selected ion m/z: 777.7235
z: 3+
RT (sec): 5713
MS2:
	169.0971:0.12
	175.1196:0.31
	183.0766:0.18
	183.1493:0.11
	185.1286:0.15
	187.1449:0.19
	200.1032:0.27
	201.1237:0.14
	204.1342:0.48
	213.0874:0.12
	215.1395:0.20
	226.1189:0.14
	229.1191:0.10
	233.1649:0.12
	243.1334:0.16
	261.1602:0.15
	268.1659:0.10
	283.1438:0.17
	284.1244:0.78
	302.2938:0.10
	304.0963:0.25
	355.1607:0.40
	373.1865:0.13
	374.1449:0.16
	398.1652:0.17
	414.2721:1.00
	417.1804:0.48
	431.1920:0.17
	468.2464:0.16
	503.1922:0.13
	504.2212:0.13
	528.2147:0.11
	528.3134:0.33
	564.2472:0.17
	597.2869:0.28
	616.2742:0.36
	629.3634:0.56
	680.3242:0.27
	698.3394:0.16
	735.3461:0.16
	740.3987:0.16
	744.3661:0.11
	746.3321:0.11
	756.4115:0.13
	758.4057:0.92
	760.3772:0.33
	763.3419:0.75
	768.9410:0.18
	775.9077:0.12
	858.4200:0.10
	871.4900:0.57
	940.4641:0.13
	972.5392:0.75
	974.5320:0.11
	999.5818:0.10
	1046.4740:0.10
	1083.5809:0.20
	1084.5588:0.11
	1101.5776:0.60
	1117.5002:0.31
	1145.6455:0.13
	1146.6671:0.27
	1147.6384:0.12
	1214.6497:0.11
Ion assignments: 204.13 is y2; 414.27 is y4; 528.31 is y5; 629.36 is y6; 758.41 is y7; 871.49 is y8; 972.54 is y9; 1101.58 is y10; 1214.65 is y11; 200.10 is b2; 374.14 is b3; 503.19 is b4; 616.27 is b5; 763.34 is b6; 1046.47 is b9; 1117.50 is b10; 740.40 is y7-18; 1083.58 is y10-18; 1084.56 is y10-17; 775.91 is y15-18^2+; 183.08 is b2-17; 735.35 is a6; 169.10 is PA internal; 185.13 is AL internal; 187.14 is TL-28 internal; 215.14 is TL internal; 233.16 is LF-28 internal; 243.13 is EL internal; 261.16 is LF internal; 268.17 is PLG internal; 284.12 is PAD internal; 304.10 is C(+71.04)E internal; 355.16 is PADA internal; 417.18 is C(+71.04)EL internal; 431.19 is FPAD internal; 468.25 is PADAL internal; 564.25 is C(+71.04)ELF internal; 597.29 is PADALE internal
Possible peptides:
1. AQC(+71.04)ELFPADALETLETNPLGK [90%]
Precursor error: +1.0 ppm
Intensity explained: 75%
Backbone bonds with an ion: 15 of 20
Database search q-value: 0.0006
Protein's organism: Ectocarpus siliculosus
Neutral mass: 2330.149 Da

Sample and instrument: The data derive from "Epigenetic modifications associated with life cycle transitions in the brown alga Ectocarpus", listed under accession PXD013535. Organism of origin: Ectocarpus siliculosus. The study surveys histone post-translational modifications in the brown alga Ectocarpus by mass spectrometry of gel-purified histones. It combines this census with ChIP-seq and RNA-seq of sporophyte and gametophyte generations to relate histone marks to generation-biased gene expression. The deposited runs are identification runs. Digested with trypsin. Mass spectrometer: Q Exactive HF-X. Fragmentation method: HCD.